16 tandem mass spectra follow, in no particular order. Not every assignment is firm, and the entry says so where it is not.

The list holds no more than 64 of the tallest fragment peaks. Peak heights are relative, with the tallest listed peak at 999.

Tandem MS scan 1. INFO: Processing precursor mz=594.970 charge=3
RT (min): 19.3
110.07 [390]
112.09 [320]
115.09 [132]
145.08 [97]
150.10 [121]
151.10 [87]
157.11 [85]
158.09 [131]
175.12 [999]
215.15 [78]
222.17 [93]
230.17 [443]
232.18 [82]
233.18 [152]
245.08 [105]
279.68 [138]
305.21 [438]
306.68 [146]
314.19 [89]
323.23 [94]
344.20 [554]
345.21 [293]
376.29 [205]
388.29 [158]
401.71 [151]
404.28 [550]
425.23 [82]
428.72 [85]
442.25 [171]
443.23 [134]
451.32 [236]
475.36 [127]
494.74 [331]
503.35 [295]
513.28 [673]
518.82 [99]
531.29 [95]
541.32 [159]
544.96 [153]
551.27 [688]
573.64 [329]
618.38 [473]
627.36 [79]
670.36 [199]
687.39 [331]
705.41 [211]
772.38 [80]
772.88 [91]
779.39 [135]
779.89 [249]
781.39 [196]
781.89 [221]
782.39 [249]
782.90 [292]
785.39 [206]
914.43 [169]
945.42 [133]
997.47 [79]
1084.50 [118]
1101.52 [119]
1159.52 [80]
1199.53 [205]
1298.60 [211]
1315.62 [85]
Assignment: (tmtpro)-VVDSM(ox)EDEVQRR
Confidence: almost certain
Runners-up: nothing close
Bond coverage: 8 of 11; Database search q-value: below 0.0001
Fragment ions: immonium R-NH3 (112.09), y1-H2O (157.11), y1-NH3 (158.09), y1 (175.12), y4²⁺ (279.68), tag ion (305.21), y2-NH3 (314.19), y5²⁺ (344.20), a1 (376.29), y6²⁺ (401.71), b1 (404.28), y3-NH3 (442.25), a2 (475.36), b2 (503.35), internal EVQR (513.28), y4-NH3 (541.32), precursor-CH4SO³⁺ (573.64), b3 (618.38), y5-NH3 (670.36), y5 (687.39), b4 (705.41), y6-NH3 (785.39), y7-NH3 (914.43), y9-CH4SO (1101.52), y11-CH4SO (1315.62)

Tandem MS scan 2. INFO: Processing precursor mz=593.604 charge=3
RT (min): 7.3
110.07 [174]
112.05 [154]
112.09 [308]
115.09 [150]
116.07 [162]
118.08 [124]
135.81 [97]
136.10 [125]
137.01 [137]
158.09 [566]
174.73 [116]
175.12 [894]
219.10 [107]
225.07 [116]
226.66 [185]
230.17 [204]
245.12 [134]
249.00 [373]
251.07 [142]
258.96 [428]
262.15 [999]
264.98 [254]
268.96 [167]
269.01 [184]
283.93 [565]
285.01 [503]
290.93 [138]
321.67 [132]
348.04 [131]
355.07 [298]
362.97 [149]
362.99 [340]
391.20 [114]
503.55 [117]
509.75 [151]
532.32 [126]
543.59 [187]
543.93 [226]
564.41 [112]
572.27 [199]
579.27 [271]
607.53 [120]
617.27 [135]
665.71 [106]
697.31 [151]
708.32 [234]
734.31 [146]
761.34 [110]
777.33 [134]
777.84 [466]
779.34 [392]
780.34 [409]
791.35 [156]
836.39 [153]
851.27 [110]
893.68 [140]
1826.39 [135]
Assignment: (tmtpro)-SCSDRAM(ox)ESTESR
Confidence: almost certain
Runners-up: nothing close
Bond coverage: 6 of 12; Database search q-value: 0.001
Fragment ions: immonium R-NH3 (112.09), y1-NH3 (158.09), y1 (175.12), y2-NH3 (245.12), y2 (262.15), y3 (391.20), precursor-CH4SO³⁺ (572.27), y5 (579.27), b4 (697.31), y6 (708.32), y7-CH4SO (791.35), b5-NH3 (836.39)

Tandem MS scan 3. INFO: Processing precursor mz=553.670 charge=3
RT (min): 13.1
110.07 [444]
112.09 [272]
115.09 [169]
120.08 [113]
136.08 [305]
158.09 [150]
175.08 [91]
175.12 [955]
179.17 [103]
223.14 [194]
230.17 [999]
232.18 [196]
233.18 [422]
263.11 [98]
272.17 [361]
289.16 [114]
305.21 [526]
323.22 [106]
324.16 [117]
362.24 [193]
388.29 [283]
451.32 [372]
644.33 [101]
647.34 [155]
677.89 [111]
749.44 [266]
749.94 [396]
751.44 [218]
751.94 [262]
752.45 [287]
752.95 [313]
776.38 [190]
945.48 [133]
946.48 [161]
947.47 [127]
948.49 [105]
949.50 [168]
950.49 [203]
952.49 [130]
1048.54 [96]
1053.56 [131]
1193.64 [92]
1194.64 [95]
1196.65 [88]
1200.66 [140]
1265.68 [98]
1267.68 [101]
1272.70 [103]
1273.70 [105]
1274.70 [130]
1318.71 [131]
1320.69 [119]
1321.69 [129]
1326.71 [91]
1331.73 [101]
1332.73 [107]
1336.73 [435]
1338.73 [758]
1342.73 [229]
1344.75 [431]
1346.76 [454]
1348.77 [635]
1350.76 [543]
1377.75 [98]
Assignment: (tmtpro)-GGGGNEK(tmtpro)K(tmtpro)
Confidence: highly likely
Runners-up: nothing close
Bond coverage: 4 of 7; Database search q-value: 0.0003
Fragment ions: tag ion (305.21), b1 (362.24), y1 (451.32), b5 (647.34), b6 (776.38)

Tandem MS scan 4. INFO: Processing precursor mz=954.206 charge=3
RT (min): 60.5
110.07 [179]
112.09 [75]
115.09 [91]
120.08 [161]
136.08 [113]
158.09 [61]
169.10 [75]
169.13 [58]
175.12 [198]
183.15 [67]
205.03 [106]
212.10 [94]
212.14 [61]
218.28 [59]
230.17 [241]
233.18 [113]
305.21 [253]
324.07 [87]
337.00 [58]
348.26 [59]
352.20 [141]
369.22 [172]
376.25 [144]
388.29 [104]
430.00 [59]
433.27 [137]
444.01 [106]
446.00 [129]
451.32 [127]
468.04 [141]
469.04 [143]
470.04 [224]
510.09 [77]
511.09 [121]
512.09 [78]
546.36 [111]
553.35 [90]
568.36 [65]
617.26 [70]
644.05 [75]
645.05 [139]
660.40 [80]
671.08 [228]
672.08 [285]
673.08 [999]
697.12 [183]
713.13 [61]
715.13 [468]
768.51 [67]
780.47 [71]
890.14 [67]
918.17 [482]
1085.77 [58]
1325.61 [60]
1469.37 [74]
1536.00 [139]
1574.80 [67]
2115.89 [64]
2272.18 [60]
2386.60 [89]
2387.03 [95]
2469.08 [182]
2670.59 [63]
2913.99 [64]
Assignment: (tmtpro)-AGLNCSTENMPIK(tmtpro)INLIAPPR
Confidence: highly likely
Runners-up: nothing close
Bond coverage: 9 of 20; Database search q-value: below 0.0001
Fragment ions: immonium R-NH3 (112.09), y1-NH3 (158.09), y1 (175.12), tag ion (305.21), a1 (348.26), y3-NH3 (352.20), y3 (369.22), b1 (376.25), b2 (433.27), b3 (546.36), y5 (553.35), b4 (660.40), y11²⁺ (768.51), y7 (780.47), b10 (1325.61), y11 (1536.00)

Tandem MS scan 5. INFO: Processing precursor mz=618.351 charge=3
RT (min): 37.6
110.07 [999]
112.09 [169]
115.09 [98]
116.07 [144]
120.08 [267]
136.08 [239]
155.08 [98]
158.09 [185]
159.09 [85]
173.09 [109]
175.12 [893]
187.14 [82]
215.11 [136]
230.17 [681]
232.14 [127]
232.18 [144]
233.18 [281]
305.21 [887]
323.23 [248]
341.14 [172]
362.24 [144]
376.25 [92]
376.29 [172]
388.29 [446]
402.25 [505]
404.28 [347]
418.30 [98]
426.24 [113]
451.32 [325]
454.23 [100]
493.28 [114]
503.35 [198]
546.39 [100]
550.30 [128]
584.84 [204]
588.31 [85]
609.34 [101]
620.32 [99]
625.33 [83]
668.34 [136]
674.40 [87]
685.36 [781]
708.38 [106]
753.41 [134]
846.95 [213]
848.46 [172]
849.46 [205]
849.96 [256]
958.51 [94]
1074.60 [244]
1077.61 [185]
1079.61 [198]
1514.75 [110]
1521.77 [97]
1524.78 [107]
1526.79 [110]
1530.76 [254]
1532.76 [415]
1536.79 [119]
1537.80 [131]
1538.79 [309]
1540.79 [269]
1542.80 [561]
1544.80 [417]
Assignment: (tmtpro)-GMGWK(tmtpro)PGEGIGR
Confidence: almost certain
Runners-up: nothing close
Bond coverage: 8 of 11; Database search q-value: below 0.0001
Fragment ions: immonium R-NH3 (112.09), y1-NH3 (158.09), immonium W (159.09), y1 (175.12), y2-NH3 (215.11), y2 (232.14), tag ion (305.21), internal PGEG (341.14), b1 (362.24), y4 (402.25), internal PGEGI (454.23), b2 (493.28), b3 (550.30), b5²⁺ (584.84), y6 (588.31), y7-NH3 (668.34), y7 (685.36)

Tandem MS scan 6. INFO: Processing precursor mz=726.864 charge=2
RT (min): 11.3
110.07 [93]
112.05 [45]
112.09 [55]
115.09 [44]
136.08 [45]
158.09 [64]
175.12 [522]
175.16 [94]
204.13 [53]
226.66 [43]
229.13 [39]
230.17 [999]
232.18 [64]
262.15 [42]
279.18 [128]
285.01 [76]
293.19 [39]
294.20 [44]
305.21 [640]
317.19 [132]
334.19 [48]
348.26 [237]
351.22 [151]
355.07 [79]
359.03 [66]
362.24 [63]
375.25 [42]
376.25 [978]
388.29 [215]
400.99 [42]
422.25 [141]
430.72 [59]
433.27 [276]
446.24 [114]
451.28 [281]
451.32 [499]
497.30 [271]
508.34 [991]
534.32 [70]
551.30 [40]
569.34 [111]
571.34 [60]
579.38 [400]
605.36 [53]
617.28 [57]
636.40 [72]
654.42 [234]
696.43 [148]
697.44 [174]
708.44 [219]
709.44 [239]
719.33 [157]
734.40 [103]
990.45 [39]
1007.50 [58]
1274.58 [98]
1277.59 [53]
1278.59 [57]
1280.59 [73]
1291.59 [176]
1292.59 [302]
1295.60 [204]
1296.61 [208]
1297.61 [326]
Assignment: (tmtpro)-GTAAESGEEAAR
Confidence: highly likely
Runners-up: nothing close
Bond coverage: 8 of 11; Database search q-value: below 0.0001
Fragment ions: immonium R-NH3 (112.09), y1-NH3 (158.09), y1 (175.12), y2-NH3 (229.13), tag ion (305.21), y3 (317.19), b1 (362.24), y4 (446.24), b3 (534.32), b4 (605.36), y7 (719.33), b5 (734.40), y10 (990.45), b8 (1007.50)

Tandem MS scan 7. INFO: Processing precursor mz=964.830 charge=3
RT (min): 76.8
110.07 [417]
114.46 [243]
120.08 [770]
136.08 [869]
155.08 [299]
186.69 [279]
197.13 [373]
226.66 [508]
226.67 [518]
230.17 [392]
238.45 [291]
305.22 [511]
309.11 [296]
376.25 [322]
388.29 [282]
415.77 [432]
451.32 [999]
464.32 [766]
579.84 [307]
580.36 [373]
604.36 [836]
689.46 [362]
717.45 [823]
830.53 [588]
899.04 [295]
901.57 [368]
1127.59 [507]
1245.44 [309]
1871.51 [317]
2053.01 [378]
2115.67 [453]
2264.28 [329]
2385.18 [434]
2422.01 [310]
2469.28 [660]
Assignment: (tmtpro)-AVEILAQEM(ox)MTDLPSSFEEK(tmtpro)
Confidence: about even
Runners-up: (tmtpro)-AVEILAQEMM(ox)TDLPSSFEEK(tmtpro) (about even)
The site of the modification is ambiguous.
Fragment ions for the leading candidate: immonium F (120.08), tag ion (305.22), b1 (376.25), y1 (451.32), y2 (580.36), b3 (604.36), a4 (689.46), b4 (717.45), b5 (830.53), b6 (901.57), y7 (1127.59)

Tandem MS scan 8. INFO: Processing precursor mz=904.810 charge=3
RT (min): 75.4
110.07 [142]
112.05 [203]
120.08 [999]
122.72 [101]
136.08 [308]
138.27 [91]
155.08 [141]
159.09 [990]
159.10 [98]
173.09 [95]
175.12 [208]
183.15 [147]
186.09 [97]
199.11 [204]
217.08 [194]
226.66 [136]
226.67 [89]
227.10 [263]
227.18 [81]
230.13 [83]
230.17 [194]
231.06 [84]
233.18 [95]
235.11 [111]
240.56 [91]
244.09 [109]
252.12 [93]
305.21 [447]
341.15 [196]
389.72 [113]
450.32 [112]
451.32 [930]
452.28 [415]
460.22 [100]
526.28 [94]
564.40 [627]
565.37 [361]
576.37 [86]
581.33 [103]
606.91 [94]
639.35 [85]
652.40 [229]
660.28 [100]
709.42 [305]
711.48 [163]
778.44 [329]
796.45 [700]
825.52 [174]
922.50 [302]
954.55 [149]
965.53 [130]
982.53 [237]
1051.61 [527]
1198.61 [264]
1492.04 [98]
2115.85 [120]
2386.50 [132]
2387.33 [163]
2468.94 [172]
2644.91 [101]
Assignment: (tmtpro)-FLSGSWSEFSTQPENFLK(tmtpro)
Confidence: almost certain
Runners-up: nothing close
Bond coverage: 13 of 17; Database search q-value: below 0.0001
Fragment ions: immonium F (120.08), immonium W (159.09), internal PE-CO (199.11), internal SE (217.08), internal PE (227.10), internal FS (235.11), internal EN (244.09), tag ion (305.21), internal PEN (341.15), y1 (451.32), b1 (452.28), y2 (564.40), b2 (565.37), y7-H2O²⁺ (581.33), b3 (652.40), b4 (709.42), y3 (711.48), b5-H2O (778.44), b5 (796.45), y4 (825.52), y5 (954.55), b6 (982.53), y6 (1051.61), b8 (1198.61)

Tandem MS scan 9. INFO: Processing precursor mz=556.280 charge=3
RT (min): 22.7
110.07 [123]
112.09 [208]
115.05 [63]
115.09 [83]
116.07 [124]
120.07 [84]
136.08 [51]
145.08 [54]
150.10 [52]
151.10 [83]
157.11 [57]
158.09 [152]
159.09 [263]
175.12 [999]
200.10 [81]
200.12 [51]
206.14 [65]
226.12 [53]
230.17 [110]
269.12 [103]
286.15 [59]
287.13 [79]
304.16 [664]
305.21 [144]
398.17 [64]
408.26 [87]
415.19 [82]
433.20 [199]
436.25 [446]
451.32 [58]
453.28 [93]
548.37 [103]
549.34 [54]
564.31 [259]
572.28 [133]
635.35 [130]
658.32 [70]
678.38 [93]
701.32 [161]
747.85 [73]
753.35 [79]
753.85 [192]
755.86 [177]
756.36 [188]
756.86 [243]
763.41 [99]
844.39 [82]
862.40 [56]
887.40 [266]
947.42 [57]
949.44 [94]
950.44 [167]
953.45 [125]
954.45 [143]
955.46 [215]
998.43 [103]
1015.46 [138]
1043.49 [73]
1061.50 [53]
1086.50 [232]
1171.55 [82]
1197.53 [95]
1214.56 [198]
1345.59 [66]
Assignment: (tmtpro)-MQAQWEREER
Confidence: almost certain
Runners-up: nothing close
Bond coverage: 7 of 9; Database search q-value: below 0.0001
Fragment ions: immonium R-NH3 (112.09), y1-H2O (157.11), y1-NH3 (158.09), immonium W (159.09), y1 (175.12), internal QA (200.10), y2-H2O (286.15), y2-NH3 (287.13), y2 (304.16), tag ion (305.21), a1 (408.26), y3-H2O (415.19), y3 (433.20), b1 (436.25), b2 (564.31), y4-NH3 (572.28), b3 (635.35), y5-NH3 (701.32), b4 (763.41), y6-NH3 (887.40), y7-NH3 (1015.46), b6-NH3 (1061.50), y8-NH3 (1086.50), y9-NH3 (1214.56)

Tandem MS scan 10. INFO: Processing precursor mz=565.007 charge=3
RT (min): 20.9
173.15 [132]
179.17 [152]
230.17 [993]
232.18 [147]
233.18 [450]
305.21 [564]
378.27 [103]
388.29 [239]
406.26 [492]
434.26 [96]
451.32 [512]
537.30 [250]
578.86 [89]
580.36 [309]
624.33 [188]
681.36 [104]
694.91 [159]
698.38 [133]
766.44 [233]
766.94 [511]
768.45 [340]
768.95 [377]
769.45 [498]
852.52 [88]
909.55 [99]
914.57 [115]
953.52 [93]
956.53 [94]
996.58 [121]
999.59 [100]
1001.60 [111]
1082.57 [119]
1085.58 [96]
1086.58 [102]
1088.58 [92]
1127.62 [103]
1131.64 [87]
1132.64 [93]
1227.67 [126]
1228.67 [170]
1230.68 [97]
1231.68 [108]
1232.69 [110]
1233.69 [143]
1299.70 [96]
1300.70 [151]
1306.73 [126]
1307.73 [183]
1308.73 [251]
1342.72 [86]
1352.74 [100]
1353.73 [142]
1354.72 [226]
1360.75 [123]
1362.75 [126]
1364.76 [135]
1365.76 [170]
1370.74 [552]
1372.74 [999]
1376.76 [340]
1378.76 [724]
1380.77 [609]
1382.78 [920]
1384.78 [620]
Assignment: (tmtpro)-TMSGK(tmtpro)EK(tmtpro)
Confidence: highly likely
Runners-up: nothing close
Bond coverage: 6 of 6; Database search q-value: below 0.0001
Fragment ions: tag ion (305.21), a1 (378.27), b1 (406.26), y1 (451.32), b2 (537.30), y5²⁺ (578.86), y2 (580.36), b3 (624.33), b4 (681.36)

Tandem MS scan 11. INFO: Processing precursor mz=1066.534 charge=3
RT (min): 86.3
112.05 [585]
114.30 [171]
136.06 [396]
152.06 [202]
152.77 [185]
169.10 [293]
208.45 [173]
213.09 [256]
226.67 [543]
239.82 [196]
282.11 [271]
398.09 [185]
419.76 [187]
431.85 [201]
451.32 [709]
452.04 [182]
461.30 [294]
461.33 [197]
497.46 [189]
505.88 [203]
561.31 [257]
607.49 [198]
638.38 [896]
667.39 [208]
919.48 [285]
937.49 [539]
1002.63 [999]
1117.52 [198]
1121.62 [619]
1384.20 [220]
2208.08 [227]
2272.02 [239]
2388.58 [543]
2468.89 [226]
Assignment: (tmtpro)-YGLPDSLAILSEMGEVTDGM(ox)MDTK(tmtpro)
Confidence: about even
Runners-up: (tmtpro)-YGLPDSLAILSEMGEVTDGMM(ox)DTK(tmtpro) (about even)
The site of the modification is ambiguous.
Fragment ions for the leading candidate: y1 (451.32), b3 (638.38), y3 (667.39), b6-H2O (919.48), b6 (937.49), y7 (1117.52), b8 (1121.62)

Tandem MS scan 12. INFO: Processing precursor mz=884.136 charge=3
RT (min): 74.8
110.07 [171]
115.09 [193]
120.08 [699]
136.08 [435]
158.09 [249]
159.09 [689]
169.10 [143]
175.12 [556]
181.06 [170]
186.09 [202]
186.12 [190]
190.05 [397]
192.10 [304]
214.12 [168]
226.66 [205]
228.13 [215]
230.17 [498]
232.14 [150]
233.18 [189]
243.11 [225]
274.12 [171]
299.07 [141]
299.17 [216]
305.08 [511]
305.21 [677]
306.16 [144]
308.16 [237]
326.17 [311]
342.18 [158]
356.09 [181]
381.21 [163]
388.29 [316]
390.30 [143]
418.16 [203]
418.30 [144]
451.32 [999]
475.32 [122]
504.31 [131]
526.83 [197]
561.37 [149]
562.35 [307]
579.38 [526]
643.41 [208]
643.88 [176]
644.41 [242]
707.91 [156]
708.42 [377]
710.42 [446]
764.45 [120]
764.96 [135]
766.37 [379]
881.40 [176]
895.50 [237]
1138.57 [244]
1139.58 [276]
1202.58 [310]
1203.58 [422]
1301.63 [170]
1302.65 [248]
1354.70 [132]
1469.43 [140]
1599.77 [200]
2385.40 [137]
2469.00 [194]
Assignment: (ac)-M(ox)DLSALRVEEVQNVINAMQK(tmtpro)
Confidence: highly likely
Runners-up: nothing close
Bond coverage: 9 of 19; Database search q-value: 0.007
Fragment ions: b1 (190.05), internal INA (299.17), b2 (305.08), tag ion (305.21), internal VQN (342.18), b3 (418.16), y1 (451.32), y2-H2O (561.37), y2-NH3 (562.35), y2 (579.38), y3 (710.42), y5 (895.50), b10-CH4SO (1138.57), b10-CH4SO iso1 (1139.58), b10 (1202.58), b10 iso1 (1203.58), b11 (1301.63), b11 iso1 (1302.65)

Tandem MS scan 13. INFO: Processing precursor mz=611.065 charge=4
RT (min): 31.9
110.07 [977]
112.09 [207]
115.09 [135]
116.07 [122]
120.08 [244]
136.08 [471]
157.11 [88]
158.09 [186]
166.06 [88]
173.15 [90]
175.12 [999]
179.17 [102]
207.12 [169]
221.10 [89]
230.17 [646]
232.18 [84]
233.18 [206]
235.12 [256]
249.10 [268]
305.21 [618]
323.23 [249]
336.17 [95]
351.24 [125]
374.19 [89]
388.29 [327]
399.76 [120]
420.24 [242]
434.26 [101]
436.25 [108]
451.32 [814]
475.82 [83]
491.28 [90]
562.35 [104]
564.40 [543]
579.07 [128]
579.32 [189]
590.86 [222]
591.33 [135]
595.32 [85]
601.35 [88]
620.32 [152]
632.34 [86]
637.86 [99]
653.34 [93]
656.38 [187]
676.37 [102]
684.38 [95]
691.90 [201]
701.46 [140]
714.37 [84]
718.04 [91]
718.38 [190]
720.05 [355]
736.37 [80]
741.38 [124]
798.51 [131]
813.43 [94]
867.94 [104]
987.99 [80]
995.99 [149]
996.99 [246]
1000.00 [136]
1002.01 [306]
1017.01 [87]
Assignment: (tmtpro)-DAEEK(tmtpro)YREM(ox)M(ox)IVMR
Confidence: less likely
Runners-up: (tmtpro)-DAEEK(tmtpro)YREMM(ox)IVM(ox)R (less likely); (tmtpro)-DAEEK(tmtpro)YREM(ox)MIVM(ox)R (less likely)
The site of the modification is ambiguous.
Fragment ions for the leading candidate: immonium R-NH3 (112.09), immonium Y (136.08), y1-H2O (157.11), y1-NH3 (158.09), y1 (175.12), tag ion (305.21), b1 (420.24), b2 (491.28), b5²⁺ (591.33), y5-CH4SO (601.35), b3 (620.32)

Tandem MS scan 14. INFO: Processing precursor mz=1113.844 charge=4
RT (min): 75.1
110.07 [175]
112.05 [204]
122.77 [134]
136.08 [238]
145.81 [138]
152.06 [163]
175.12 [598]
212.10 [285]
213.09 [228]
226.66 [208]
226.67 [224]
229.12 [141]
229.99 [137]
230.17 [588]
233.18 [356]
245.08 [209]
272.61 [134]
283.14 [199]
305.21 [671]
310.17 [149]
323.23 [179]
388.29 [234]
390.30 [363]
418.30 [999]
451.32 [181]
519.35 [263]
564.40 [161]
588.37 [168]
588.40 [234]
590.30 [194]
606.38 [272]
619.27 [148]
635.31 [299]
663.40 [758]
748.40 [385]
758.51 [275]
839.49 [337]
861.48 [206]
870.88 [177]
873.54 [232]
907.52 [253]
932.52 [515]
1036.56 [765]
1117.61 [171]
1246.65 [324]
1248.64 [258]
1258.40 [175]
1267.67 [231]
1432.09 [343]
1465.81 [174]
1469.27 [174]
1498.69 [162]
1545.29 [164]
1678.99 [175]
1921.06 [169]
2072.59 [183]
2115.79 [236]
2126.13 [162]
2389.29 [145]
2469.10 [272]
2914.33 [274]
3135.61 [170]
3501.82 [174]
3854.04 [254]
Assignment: (tmtpro)-ITSGPFEPDLYK(tmtpro)SEMEVQDAELK(tmtpro)ALLQSSASR
Confidence: highly likely
Runners-up: nothing close
Bond coverage: 14 of 31; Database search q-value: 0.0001
Fragment ions: immonium Y (136.08), y1 (175.12), tag ion (305.21), a1 (390.30), b1 (418.30), b2 (519.35), b3-H2O (588.37), b3 (606.38), y6 (635.31), b4 (663.40), y7 (748.40), y13²⁺ (839.49), y8 (861.48), b6 (907.52), y9 (932.52), b7 (1036.56), b9 (1248.64), y15 (1921.06)

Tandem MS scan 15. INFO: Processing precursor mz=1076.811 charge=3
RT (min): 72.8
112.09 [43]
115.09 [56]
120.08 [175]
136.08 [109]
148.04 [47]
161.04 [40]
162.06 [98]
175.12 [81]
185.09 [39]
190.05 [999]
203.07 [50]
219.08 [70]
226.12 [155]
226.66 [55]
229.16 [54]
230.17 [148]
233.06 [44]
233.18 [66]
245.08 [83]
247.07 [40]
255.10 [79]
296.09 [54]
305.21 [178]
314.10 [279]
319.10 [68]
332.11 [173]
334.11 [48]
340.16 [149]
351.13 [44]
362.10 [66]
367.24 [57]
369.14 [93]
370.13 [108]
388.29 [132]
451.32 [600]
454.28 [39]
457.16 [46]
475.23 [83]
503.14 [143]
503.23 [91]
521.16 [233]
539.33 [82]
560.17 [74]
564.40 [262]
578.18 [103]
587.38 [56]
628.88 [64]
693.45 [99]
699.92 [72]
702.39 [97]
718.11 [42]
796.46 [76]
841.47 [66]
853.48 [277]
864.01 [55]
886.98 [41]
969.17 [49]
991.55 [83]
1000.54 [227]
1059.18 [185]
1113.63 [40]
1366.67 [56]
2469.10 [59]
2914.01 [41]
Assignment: (ac)-M(ox)EDSMDM(ox)DMSPLRPQNYLFGCELK(tmtpro)
Confidence: about even
Runners-up: (ac)-M(ox)EDSMDMDM(ox)SPLRPQNYLFGCELK(tmtpro) (less likely); (ac)-M(ox)EDSM(ox)DMDMSPLRPQNYLFGCELK(tmtpro) (less likely)
The site of the modification is ambiguous.
Fragment ions for the leading candidate: immonium R-NH3 (112.09), immonium F (120.08), immonium Y (136.08), internal GC (161.04), a1 (162.06), internal SP (185.09), b1 (190.05), internal DS (203.07), internal SM (219.08), internal PQ (226.12), internal CE (233.06), internal ED (245.08), internal MD (247.07), b2-CH4SO (255.10), tag ion (305.21), internal EDS-H2O (314.10), b2 (319.10), internal EDS (332.11), internal DSM (334.11), internal PQN (340.16), internal PLR (367.24), b3-CH4SO (370.13), y1 (451.32), internal SPLR (454.28), b4-CH4SO (457.16), b4-H2O (503.14), internal PQNY (503.23), b4 (521.16), y2 (564.40), y3 (693.45), y4 (796.46), y5 (853.48), y14²⁺ (991.55), y6 (1000.54), y7 (1113.63)

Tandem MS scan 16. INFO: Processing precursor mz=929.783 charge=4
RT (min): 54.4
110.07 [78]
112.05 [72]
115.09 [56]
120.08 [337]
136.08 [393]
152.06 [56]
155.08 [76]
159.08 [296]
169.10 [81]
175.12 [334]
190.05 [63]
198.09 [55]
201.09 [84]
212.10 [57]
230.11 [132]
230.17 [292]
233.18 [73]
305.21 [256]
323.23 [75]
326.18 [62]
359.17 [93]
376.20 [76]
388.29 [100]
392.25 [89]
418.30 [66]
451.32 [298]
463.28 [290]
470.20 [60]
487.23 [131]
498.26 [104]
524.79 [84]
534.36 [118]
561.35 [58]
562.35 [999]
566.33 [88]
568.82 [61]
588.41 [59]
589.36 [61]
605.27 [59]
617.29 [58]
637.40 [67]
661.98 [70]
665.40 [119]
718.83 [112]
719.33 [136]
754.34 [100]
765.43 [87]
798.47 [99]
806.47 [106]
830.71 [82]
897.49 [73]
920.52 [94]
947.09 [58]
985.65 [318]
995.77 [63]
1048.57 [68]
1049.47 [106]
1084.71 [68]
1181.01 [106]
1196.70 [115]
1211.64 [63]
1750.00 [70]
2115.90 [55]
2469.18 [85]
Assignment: (tmtpro)-SAVPFNQYLPNK(tmtpro)SNQTAYVPAPLRK(tmtpro)
Confidence: highly likely
Runners-up: nothing close
Bond coverage: 11 of 24; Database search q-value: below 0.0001
Fragment ions: immonium F (120.08), immonium Y (136.08), internal PA (169.10), internal PN (212.10), internal QT (230.11), tag ion (305.21), internal PFN (359.17), b1 (392.25), y1 (451.32), b2 (463.28), internal PFNQ (487.23), a3 (534.36), b3 (562.35), b5 (806.47), b6 (920.52), y6 (985.65), b7 (1048.57), y7 (1084.71), y16²⁺ (1196.70), b8 (1211.64)

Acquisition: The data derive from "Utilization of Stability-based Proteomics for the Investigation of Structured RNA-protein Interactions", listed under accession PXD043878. The sample comes from Homo sapiens. Conditions of this sample: strain: LNCaP; material: nuclear lysate. Digestion enzyme: trypsin. The measurements used Orbitrap Exploris 480 as the mass spectrometer and HCD for fragmentation.